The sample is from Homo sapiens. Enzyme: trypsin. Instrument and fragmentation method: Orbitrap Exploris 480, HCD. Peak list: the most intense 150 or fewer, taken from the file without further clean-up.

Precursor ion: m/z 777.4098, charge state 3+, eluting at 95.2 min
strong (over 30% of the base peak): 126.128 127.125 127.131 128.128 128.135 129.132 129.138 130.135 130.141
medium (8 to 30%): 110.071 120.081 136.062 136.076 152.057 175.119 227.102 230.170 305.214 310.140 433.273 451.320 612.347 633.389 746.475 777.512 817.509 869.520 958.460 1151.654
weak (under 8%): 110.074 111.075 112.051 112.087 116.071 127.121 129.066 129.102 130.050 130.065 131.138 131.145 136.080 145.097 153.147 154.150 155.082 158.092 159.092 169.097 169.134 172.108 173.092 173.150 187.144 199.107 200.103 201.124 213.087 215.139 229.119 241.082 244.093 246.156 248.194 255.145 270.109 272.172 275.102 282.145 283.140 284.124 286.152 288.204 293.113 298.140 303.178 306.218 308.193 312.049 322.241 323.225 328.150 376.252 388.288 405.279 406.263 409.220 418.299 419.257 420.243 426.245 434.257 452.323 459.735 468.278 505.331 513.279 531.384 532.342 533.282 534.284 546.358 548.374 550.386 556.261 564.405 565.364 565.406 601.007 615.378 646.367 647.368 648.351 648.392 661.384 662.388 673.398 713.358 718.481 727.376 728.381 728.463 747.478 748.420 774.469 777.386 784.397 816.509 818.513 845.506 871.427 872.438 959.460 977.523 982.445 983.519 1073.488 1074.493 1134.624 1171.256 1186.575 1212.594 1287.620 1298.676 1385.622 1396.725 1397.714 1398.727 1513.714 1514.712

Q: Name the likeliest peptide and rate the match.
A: (tmtpro)-QISLAPETLDSSGDVSPGPR
Est. probability: 99%
Also possible: -

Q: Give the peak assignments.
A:
ion	m/z
imm(R-NH3)	112.087
reporter	126.128
reporter	127.121
reporter	127.125
reporter	127.131
reporter	128.128
reporter	128.135
reporter	129.132
reporter	129.138
reporter	130.135
reporter	130.141
reporter	131.138
reporter	131.145
y1-NH3	158.092
y1	175.119
y2-NH3	255.145
y2	272.172
int(APE)	298.140
intact tag	305.214
intact tag M+1	306.218
int(PET-H2O)	310.140
int(PET)	328.150
a1	405.279
y4-NH3	409.220
y4	426.245
b1	433.273
y5	513.279
b2	546.358
int(PETLD)	556.261
y6	612.347
b3-H2O	615.378
b3	633.389
a4	718.481
y7	727.376
b4-H2O	728.463
b4	746.475
b4 M+1	747.478
y8	784.397
b5	817.509
b5 M+1	818.513
y9	871.427
y9 M+1	872.438
y10	958.460
y10 M+1	959.460
y11	1073.488
y11 M+1	1074.493
y12	1186.575
y13	1287.620
y15	1513.714
y15 M+1	1514.712

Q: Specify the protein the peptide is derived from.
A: Rho guanine nucleotide exchange factor 40 (ARHGEF40, Q8TER5), residues 1459 to 1478.

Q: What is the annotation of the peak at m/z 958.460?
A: You are looking at y10 at m/z 958.460, which corresponds to the last 10 residues (SSGDVSPGPR), charge 1+.

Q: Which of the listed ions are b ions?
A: b1, b2, b3, b4 and b5.